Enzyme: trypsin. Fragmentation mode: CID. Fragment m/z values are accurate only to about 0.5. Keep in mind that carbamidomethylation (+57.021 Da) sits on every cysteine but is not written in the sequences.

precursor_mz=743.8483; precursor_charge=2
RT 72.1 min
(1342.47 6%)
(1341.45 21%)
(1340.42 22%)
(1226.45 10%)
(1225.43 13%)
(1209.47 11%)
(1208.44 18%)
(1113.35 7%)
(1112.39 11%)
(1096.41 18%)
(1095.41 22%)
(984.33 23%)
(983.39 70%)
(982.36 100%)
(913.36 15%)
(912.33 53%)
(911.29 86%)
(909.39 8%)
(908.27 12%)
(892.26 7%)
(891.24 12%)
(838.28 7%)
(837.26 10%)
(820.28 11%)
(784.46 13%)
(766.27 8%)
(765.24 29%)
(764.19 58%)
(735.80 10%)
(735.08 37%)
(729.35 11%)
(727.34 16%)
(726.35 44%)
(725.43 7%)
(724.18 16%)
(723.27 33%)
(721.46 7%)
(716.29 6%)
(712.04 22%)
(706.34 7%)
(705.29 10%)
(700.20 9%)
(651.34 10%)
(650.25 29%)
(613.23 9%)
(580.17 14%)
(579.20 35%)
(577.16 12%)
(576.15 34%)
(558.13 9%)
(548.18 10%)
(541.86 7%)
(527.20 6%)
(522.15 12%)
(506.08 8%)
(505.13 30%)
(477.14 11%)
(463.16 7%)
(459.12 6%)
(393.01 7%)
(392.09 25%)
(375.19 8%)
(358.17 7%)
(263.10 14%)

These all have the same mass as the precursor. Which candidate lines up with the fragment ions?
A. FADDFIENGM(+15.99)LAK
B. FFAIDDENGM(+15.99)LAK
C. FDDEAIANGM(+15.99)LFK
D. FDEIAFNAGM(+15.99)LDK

D. Matched b and y ions by option: 4 for A, 3 for B, 5 for C and 20 for D.

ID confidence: almost certain, 99%
What each peak is:
mz,ion
982.36,y9
911.29,y8
983.39,y9 isotope
764.19,y7
912.33,y8 isotope
735.08,parent-H2O^2
579.20,y5
576.15,b5
723.27,b6
505.13,b4
650.25,y6
765.24,y7 isotope
392.09,b3
1095.41,y10
1340.42,b12
1341.45,b12 isotope
1096.41,y10 isotope
1208.44,b11-NH3
724.18,b6 isotope
263.10,b2
580.17,y5 isotope
1225.43,b11
891.24,b8-NH3
908.27,b8
577.16,b5 isotope
522.15,y4
1209.47,b11-NH3 isotope
820.28,b7-NH3
1112.39,b10
477.14,a4
705.29,b6-H2O
651.34,y6 isotope
837.26,b7
1226.45,b11 isotope
548.18,a5 or y10^2
558.13,b5-H2O
375.19,y3
909.39,b8 isotope
506.08,b4 isotope
838.28,b7 isotope
892.26,b8-NH3 isotope
393.01,b3 isotope
358.17,y3-NH3
1113.35,b10 isotope